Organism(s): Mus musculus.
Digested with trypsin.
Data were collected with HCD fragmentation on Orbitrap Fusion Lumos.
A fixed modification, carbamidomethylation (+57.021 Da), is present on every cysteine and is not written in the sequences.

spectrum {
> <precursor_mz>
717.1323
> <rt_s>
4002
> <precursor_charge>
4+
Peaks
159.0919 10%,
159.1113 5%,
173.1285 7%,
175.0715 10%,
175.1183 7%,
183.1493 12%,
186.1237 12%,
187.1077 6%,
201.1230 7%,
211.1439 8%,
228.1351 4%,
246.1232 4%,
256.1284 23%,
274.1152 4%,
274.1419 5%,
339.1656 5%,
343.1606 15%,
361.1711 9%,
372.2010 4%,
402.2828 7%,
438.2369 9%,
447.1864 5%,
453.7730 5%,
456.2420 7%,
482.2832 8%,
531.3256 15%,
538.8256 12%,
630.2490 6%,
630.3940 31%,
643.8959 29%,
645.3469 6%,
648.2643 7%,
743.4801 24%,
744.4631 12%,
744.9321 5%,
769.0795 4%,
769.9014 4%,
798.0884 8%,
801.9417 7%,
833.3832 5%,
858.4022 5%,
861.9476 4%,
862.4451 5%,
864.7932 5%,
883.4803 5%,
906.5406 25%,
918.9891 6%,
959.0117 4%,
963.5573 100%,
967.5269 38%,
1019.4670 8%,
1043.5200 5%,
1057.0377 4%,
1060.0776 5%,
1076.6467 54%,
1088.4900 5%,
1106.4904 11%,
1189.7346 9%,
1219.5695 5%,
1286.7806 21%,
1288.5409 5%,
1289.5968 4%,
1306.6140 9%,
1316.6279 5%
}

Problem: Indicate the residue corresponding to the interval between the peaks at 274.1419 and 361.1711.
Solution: Measured gap 87.0292 versus residue mass 87.0320: a match to serine (S).

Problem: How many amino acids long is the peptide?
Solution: 27 amino acid residues.

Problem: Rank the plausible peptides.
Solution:
1. SSVSLSWGKPAYDGGSPIIGYLVEVKR: 0.99

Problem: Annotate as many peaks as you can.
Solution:
m/z 159.0919: imm W
m/z 159.1113: internal SV-CO
m/z 173.1285: internal SL-CO
m/z 175.0715: b2
m/z 175.1183: y1
m/z 183.1493: internal PI-CO
m/z 186.1237: internal GK
m/z 187.1077: internal SV
m/z 201.1230: internal SL
m/z 211.1439: internal PI
m/z 256.1284: b3-H2O
m/z 274.1419: b3
m/z 343.1606: b4-H2O
m/z 361.1711: b4
m/z 372.2010: internal WGK
m/z 402.2828: y3
m/z 447.1864: internal PAYD
m/z 453.7730: y7++
m/z 456.2420: b5-H2O
m/z 482.2832: y8++
m/z 531.3256: y4
m/z 538.8256: y9++
m/z 630.3940: y5
m/z 643.8959: y11++
m/z 645.3469: y18+++
m/z 743.4801: y6
m/z 769.0795: y21+++
m/z 798.0884: y22+++
m/z 801.9417: y15++
m/z 864.7932: y24+++
m/z 883.4803: y16++
m/z 906.5406: y7
m/z 918.9891: y17++
m/z 959.0117: y18-NH3++
m/z 963.5573: y8
m/z 967.5269: y18++
m/z 1060.0776: y20++
m/z 1076.6467: y9
m/z 1189.7346: y10
m/z 1286.7806: y11

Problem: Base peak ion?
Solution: It is y8 at m/z 963.5573: the last 8 residues (GYLVEVKR), charge 1+.

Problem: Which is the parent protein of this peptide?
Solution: Titin (Ttn, A2ASS6), residues 21392 to 21418.